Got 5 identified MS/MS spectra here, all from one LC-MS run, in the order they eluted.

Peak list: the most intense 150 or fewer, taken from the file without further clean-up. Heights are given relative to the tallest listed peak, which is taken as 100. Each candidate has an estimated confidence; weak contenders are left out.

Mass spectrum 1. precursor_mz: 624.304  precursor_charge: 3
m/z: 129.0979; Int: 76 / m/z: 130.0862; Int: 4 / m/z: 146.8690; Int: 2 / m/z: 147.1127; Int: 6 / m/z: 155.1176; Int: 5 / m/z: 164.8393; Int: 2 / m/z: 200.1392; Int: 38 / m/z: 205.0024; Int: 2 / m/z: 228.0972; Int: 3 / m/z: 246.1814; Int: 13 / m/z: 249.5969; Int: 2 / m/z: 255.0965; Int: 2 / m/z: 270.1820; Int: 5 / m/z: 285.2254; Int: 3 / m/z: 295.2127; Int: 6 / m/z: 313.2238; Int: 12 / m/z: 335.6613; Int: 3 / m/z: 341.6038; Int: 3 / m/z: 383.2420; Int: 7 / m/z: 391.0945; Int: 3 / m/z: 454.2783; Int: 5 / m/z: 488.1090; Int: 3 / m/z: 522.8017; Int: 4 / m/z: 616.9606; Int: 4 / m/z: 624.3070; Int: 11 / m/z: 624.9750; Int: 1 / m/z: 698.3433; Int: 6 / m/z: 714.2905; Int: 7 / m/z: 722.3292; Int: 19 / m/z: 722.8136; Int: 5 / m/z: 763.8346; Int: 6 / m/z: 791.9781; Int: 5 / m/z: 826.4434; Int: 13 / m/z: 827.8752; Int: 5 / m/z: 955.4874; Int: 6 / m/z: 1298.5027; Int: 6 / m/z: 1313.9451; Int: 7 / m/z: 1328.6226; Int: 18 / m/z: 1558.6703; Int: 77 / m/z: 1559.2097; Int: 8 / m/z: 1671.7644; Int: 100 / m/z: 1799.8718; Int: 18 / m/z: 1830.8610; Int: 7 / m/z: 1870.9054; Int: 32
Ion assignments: 1671.7644 y14 | 1558.6703 y13 | 200.1392 b2 | 1870.9054 parent | 722.3292 y12^2+ | 1799.8718 y15 | 1328.6226 y11 | 246.1814 y2 | 826.4434 y7 | 313.2238 b3 | 624.3070 parent^3+ | 383.2420 y3 | 295.2127 b3-18 | 698.3433 y6 | 955.4874 y8 | 147.1127 y1 | 454.2783 y4 | 827.8752 y14-17^2+ | 130.0862 y1-17 | 391.0945 int(N(deam)DC(cam)) | 285.2254 a3
Proposed sequence: AKIN(deam)DC(cam)NVEKDEAHVK
Estimated confidence: 95%
Lower-ranked matches: none found
Calculated mass: 1869.8891 Da | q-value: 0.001 | From protein: Merozoite surface protein 1 (MSP1, Q8I0U8) | Organism: Plasmodium falciparum | Order not fixed by the main ion series: C6-V8, D11-E12

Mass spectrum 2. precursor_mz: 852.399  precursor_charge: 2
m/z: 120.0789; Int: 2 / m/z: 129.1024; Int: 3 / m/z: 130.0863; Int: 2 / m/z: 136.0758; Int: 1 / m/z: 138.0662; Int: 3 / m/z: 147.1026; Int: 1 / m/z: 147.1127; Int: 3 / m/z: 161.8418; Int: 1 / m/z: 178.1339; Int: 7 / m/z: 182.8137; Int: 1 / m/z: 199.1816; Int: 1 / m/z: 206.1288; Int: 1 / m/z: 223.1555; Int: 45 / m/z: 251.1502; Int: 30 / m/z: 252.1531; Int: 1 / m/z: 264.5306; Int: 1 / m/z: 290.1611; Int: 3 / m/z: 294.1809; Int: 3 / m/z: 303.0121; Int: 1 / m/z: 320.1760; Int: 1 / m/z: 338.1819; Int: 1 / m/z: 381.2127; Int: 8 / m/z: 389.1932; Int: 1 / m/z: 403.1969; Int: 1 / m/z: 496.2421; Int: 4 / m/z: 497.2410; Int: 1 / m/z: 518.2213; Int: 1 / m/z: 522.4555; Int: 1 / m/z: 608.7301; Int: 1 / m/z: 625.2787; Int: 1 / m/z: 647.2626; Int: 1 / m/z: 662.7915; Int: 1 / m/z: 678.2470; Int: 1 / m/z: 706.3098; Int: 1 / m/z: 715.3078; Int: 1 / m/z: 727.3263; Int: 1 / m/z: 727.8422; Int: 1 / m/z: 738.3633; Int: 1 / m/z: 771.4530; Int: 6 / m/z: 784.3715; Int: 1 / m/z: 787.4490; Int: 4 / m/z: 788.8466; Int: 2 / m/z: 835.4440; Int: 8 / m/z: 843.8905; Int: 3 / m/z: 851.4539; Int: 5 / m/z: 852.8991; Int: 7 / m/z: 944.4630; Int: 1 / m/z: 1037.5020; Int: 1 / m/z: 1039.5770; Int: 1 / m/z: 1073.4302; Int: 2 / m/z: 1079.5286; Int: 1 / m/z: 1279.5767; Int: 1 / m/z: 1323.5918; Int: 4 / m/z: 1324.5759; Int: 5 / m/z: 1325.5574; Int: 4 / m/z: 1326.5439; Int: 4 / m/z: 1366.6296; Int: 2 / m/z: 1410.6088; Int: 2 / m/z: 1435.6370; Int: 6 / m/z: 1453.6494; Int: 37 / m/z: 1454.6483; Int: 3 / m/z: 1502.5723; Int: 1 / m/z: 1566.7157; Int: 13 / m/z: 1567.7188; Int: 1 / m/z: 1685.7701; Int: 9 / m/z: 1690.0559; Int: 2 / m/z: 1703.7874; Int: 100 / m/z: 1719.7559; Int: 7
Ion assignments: 1703.7874 parent | 223.1555 a2 | 1453.6494 y12 | 251.1502 b2 | 1566.7157 y13 | 381.2127 y3 | 1435.6370 y12-18 | 496.2421 y4 | 1323.5918 b11 | 843.8905 parent-17^2+ | 147.1127 y1 | 1454.6483 y12 13C | 294.1809 y2 | 129.1024 y1-18 | 130.0863 y1-17 | 1410.6088 b12 | 120.0789 imm F | 1366.6296 y11 | 625.2787 y5 | 1567.7188 y13 13C | 1079.5286 b9 | 1279.5767 y10 | 338.1819 b3 | 727.3263 y12^2+ | 738.3633 y6 | 320.1760 b3-18 | 136.0758 imm Y | 252.1531 b2 13C | 497.2410 y4 13C
Proposed sequence: HISSNEYIIEDSFK with a sodium ion in place of a proton (+21.982 Da) (unlocalised)
Estimated confidence: 90%
Lower-ranked matches: none found
From protein: Merozoite surface protein 1 (MSP1, Q8I0U8) | Organism: Plasmodium falciparum

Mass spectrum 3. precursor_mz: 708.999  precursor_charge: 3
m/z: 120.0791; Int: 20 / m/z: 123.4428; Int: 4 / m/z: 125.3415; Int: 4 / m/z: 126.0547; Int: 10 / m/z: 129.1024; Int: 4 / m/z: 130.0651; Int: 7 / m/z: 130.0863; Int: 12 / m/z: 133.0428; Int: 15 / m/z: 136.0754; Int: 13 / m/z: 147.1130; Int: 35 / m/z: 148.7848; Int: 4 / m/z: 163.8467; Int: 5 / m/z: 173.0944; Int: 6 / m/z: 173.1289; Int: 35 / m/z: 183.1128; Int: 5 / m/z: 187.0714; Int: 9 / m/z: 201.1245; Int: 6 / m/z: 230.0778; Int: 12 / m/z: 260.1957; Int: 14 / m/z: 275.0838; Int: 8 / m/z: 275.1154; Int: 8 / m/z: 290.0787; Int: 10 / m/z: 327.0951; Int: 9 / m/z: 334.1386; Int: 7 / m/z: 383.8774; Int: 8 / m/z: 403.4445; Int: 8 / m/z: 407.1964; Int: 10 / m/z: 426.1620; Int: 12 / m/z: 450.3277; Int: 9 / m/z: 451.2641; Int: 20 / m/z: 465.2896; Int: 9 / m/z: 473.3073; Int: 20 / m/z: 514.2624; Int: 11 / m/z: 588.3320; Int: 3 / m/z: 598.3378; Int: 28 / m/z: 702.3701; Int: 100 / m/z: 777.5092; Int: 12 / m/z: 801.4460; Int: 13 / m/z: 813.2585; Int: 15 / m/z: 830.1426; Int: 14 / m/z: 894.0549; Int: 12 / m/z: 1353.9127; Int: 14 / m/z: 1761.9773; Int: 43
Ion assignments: 702.3701 y6 | 147.1130 y1 | 173.1289 a2 | 598.3378 b5 | 120.0791 imm F | 473.3073 y4 | 451.2641 b4 | 133.0428 imm C(cam) | 260.1957 y2 | 136.0754 imm Y | 801.4460 y7 | 230.0778 int(NN(deam)) | 130.0863 y1-17 | 290.0787 int(C(cam)E) | 201.1245 b2 | 183.1128 b2-18 | 129.1024 y1-18 | 588.3320 y5
Proposed sequence: SIIHFYC(cam)EC(cam)NVNN(deam)NVIK
Estimated confidence: 85%
Lower-ranked matches: SIIHFYC(cam)EC(cam)NVN(deam)NNVIK (10%)
Positional isomers that this scan does not fully resolve.
Calculated mass: 2123.9768 Da | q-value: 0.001 | From protein: Merozoite surface protein P92 (PF92, Q8ID66) | Organism: Plasmodium falciparum | Order not fixed by the main ion series: S1-I2, I3-H4, Y6-N10, N14-V15

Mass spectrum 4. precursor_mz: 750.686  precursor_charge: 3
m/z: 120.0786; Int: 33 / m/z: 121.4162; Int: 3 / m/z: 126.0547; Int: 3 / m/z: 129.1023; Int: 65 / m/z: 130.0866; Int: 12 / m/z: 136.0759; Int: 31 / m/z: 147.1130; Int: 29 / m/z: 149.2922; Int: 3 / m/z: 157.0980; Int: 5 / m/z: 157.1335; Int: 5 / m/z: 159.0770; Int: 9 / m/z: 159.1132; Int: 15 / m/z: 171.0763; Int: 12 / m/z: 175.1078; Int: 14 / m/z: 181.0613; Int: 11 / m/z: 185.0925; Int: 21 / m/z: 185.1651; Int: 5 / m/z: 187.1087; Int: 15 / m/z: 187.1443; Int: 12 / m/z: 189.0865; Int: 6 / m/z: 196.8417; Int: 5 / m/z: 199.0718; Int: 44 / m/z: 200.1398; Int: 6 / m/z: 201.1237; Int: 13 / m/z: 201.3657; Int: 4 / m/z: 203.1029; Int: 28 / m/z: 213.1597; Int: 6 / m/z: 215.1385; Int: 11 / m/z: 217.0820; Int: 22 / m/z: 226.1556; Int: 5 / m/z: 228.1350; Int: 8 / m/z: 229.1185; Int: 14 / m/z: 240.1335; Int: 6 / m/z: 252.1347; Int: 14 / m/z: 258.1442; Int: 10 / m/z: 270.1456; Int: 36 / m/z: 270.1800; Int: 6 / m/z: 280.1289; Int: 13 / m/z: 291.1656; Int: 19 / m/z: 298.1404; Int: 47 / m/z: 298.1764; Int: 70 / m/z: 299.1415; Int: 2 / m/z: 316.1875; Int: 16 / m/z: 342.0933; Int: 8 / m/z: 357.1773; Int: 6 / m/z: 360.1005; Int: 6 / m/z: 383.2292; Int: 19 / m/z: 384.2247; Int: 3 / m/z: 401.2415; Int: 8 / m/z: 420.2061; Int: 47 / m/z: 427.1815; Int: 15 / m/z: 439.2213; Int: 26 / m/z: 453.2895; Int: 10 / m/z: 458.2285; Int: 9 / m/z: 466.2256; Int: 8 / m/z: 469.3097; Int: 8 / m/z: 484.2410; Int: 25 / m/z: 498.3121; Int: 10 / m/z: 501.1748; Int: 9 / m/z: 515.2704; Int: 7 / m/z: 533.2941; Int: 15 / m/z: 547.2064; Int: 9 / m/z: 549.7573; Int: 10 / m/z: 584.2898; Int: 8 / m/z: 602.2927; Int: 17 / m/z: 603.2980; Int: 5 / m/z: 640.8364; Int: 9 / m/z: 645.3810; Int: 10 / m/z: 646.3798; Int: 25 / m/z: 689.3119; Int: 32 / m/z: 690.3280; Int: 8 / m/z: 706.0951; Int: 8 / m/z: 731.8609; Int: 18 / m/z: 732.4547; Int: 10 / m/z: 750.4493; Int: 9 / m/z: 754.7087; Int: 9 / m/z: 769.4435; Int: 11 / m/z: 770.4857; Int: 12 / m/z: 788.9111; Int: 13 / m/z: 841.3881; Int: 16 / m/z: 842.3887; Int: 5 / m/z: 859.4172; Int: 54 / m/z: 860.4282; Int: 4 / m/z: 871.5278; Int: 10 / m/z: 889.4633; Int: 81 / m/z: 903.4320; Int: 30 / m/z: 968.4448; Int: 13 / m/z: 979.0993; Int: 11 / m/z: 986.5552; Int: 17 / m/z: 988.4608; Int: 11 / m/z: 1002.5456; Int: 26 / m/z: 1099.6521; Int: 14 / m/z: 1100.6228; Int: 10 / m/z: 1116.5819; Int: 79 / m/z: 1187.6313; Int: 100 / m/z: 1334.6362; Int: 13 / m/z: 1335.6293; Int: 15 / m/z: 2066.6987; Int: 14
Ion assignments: 129.1023 y1-18 | 859.4172 y7 | 298.1404 b3-18 | 199.0718 b2-18 | 120.0786 imm F | 689.3119 y5 | 136.0759 imm Y | 903.4320 y15^2+ | 147.1130 y1 | 439.2213 y3 | 217.0820 b2 | 731.8609 y12^2+ | 427.1815 b4-18 | 1335.6293 y11 13C | 1334.6362 y11 | 130.0866 y1-17 | 988.4608 y8 | 549.7573 y9-18^2+ | 258.1442 y2-18 | 342.0933 int(EN(deam)D-18) | 360.1005 int(EN(deam)D) | 189.0865 a2 | 860.4282 y7 13C | 299.1415 b3-18 13C
Proposed sequence: ESVEN(deam)DIKFAQEGISYYEK
Estimated confidence: 85%
Lower-ranked matches: ESVENDIKFAQ(deam)EGISYYEK (10%)
Positional isomers that this scan does not fully resolve.
Calculated mass: 2249.0376 Da | From protein: Merozoite surface protein 1 (MSP1, Q8I0U8) | Organism: Plasmodium falciparum | Order not fixed by the main ion series: E1-S2, V3-E4, N5-I7, F9-Q11, G13-I14, S15-Y16, Y17-E18

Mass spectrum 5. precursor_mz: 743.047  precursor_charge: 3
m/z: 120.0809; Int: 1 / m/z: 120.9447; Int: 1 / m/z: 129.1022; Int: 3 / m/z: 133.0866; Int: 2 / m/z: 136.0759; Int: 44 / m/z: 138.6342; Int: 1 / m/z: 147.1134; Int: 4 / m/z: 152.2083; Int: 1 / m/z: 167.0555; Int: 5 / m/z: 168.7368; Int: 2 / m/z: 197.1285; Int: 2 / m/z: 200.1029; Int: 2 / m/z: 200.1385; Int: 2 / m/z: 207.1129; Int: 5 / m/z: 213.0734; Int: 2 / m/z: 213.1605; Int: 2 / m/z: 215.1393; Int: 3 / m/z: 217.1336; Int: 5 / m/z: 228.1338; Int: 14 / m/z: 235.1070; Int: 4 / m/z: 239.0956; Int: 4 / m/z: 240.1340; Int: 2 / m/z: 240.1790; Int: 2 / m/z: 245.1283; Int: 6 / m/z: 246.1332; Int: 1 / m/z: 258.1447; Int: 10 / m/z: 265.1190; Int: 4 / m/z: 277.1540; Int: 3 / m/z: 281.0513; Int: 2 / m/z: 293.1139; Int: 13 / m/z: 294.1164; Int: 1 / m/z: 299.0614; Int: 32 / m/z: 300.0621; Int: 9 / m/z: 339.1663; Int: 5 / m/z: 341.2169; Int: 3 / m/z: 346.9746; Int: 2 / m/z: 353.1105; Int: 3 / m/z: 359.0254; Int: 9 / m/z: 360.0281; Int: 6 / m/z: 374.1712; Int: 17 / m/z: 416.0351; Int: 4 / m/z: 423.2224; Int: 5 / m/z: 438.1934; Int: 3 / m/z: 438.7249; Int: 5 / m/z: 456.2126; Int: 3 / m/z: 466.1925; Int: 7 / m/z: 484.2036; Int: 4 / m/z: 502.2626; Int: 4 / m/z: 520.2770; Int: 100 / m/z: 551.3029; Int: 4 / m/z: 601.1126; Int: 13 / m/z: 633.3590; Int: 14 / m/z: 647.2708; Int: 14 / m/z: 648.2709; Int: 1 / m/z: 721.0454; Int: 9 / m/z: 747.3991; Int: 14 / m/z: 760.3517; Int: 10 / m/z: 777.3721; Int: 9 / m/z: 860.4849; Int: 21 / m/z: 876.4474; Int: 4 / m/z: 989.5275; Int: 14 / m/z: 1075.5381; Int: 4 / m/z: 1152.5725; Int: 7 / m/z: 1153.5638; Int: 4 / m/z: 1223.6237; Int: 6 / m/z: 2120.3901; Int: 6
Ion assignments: 520.2770 y4 | 136.0759 imm Y | 860.4849 y7 | 374.1712 int(PFE) | 747.3991 y6 | 989.5275 y8 | 228.1338 int(VQ) | 647.2708 b6-17 | 633.3590 y5 | 293.1139 int(YE) | 760.3517 b7-17 | 258.1447 y2-18 | 777.3721 b7 | 1152.5725 y9 | 245.1283 int(PF) | 1223.6237 y10 | 423.2224 y3 | 207.1129 int(AY-28) | 217.1336 int(PF-28) | 235.1070 int(AY) | 265.1190 int(YE-28) | 502.2626 y4-18 | 147.1134 y1 | 876.4474 b8 | 484.2036 b5-17 | 1075.5381 b10 | 129.1022 y1-18 | 341.2169 int(LVQ) | 277.1540 int(LY) | 215.1393 int(TL) | 200.1029 int(QA) | 197.1285 int(TL-18) | 200.1385 int(VQ-28) | 213.1605 int(LV) | 246.1332 int(PF) 13C | 120.0809 imm F | 648.2709 b6-17 13C | 294.1164 int(YE) 13C
Proposed sequence: NN(deam)GTLYLVQAYELNLPFEK
Estimated confidence: 95%
Lower-ranked matches: none found
Calculated mass: 2226.1209 Da | From protein: ER membrane protein complex subunit 7, putative (PF3D7_1310500, Q8IEL0) | Organism: Plasmodium falciparum | Order not fixed by the main ion series: N1-L7, F17-E18

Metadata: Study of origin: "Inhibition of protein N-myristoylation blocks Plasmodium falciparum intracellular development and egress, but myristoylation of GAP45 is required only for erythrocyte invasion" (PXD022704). The origin of the sample is Plasmodium falciparum 3D7. The study tests how inhibiting N-myristoyltransferase with IMP-1002 during schizogony affects protein myristoylation in synchronized blood-stage Plasmodium falciparum. Parasites were metabolically labelled with the myristic acid analogue YnMyr for 11 hours (34 to 45 hours post-invasion) in the presence of IMP-1002 or DMSO. Labelled proteins were click-tagged, enriched on neutravidin and quantified label-free, with 3 biological replicates each injected 3 times. Saponin-lysed parasites; YnMyr-labelled proteins clicked to AzTB biotin, neutravidin-enriched, reduced, alkylated, on-bead trypsin digested, StageTip desalted; nanoLC C18 50 cm, Q Exactive DDA HCD, label-free quantification. The sample: strain: 3D7; material: schizont-stage parasites (saponin-lysed infected erythrocytes); treatment: vehicle (DMSO); time: 11 hours labelling, 34 to 45 hours post-invasion; medium: RPMI 1640 with Albumax II; extract: YnMyr-labelled proteins, neutravidin enriched. The sample was digested using trypsin. MS used: Q Exactive.